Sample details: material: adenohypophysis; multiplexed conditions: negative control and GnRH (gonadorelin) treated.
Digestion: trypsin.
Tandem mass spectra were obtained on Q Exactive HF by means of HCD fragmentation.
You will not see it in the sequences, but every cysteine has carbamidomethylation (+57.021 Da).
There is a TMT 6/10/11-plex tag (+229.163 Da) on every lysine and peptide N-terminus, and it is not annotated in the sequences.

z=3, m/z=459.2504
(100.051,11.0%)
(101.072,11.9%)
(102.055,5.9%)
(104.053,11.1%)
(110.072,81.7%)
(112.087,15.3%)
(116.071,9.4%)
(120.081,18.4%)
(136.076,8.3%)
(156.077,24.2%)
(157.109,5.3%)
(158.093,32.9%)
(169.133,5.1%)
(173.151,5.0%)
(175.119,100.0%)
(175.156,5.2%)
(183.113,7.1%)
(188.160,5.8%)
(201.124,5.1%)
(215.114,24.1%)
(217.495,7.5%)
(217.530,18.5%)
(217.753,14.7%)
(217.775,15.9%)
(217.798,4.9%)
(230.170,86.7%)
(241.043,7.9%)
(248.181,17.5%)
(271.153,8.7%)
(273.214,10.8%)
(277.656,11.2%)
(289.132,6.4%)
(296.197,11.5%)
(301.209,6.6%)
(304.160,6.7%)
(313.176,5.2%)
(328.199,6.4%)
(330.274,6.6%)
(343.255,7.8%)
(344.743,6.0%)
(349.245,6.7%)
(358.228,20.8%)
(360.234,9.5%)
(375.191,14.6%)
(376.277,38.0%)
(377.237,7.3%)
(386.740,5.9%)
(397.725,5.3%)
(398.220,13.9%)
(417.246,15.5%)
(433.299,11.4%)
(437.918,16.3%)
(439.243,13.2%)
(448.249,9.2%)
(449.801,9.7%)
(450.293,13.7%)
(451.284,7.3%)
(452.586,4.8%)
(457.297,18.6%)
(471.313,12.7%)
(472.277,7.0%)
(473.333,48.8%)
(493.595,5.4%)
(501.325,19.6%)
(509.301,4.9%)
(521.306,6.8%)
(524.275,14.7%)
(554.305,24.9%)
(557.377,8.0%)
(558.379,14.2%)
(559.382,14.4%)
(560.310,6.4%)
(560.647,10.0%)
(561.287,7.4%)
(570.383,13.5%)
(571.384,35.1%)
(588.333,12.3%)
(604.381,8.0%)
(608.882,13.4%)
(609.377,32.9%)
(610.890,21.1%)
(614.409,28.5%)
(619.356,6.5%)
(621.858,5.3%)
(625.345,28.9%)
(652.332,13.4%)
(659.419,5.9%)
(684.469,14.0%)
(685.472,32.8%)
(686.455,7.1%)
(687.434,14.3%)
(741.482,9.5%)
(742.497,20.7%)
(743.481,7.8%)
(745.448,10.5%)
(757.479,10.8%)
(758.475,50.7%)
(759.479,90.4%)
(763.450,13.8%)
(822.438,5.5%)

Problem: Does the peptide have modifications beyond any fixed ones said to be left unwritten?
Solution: Yes; oxidation on M2.

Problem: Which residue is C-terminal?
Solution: Arginine [R].

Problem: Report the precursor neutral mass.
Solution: Computed: 1374.729 Da. Method: (m/z − 1.00728) × 3.

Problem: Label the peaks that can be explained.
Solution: Q immonium = 101.072; E immonium = 102.055; M immonium = 104.053; H immonium = 110.072; R-NH3 immonium = 112.087; F immonium = 120.081; y1-H2O = 157.109; y1-NH3 = 158.093; y1 = 175.119; cleaved tag = 230.170; y4++ = 277.656; y2 = 304.160; y5++ = 313.176; a1 = 349.245; b1 = 377.237; y3 = 417.246; prec-CH4SO+++ = 437.918; b2 = 524.275; y4 = 554.305; b3-CH4SO = 588.333; y5 = 625.345; b3 = 652.332; b5 = 822.438

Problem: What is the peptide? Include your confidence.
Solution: FM(ox)QVAHLER (very strong, 99%)

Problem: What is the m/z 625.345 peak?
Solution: At m/z 625.345 the ion is y5, which denotes the last 5 residues (AHLER), charge 1+.

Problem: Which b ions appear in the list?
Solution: b1, b2, b3 and b5.